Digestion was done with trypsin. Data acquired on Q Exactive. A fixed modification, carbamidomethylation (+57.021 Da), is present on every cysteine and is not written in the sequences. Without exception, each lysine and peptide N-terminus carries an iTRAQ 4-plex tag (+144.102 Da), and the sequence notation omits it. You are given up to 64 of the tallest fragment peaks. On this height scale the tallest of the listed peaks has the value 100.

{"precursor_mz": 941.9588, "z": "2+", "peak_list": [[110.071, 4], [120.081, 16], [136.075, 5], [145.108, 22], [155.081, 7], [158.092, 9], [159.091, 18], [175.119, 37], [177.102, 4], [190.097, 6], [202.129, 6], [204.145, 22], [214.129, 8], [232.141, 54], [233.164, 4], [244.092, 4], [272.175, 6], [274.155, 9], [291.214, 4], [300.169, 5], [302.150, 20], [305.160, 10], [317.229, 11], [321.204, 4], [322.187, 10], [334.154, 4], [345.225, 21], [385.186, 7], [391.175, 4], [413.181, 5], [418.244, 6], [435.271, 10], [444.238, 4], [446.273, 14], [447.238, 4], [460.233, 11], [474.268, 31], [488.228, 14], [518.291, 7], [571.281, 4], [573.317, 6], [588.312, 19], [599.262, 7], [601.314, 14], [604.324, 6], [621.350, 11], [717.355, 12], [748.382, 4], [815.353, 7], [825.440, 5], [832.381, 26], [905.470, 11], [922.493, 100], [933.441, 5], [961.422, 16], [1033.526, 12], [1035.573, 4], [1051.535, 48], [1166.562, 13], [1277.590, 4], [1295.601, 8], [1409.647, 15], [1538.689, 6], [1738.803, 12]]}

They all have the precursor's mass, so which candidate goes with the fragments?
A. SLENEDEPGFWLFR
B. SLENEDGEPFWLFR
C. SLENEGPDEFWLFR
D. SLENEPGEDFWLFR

Choose A, SLENEDEPGFWLFR. For the b and y ions, the match counts are 18 for A, 15 for B, 13 for C and 13 for D.

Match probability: 0.99
Assignments: 120.081 Imm-F | 145.108 tag ion | 155.081 internal PG | 158.092 y1-17 | 159.091 Imm-W | 175.119 y1 | 204.145 a1 | 232.141 b1 | 244.092 internal EN | 272.175 internal WL-28 | 300.169 internal WL | 302.150 internal PGF | 305.160 y2-17 | 317.229 a2 | 322.187 y2 | 334.154 internal FW | 345.225 b2 | 391.175 internal GFW | 418.244 y3-17 | 435.271 y3 | 446.273 a3 | 447.238 internal FWL | 474.268 b3 | 488.228 internal PGFW | 571.281 b4-17 | 588.312 b4 | 601.314 internal PGFWL | 604.324 y4-17 | 621.350 y4 | 717.355 b5 | 748.382 internal PGFWLF | 815.353 b6-17 | 825.440 y6 | 832.381 b6 | 905.470 y7-17 | 922.493 y7 | 933.441 prec-17^2 | 961.422 b7 | 1033.526 y8-18 | 1051.535 y8 | 1166.562 y9 | 1277.590 y10-18 | 1295.601 y10 | 1409.647 y11 | 1538.689 y12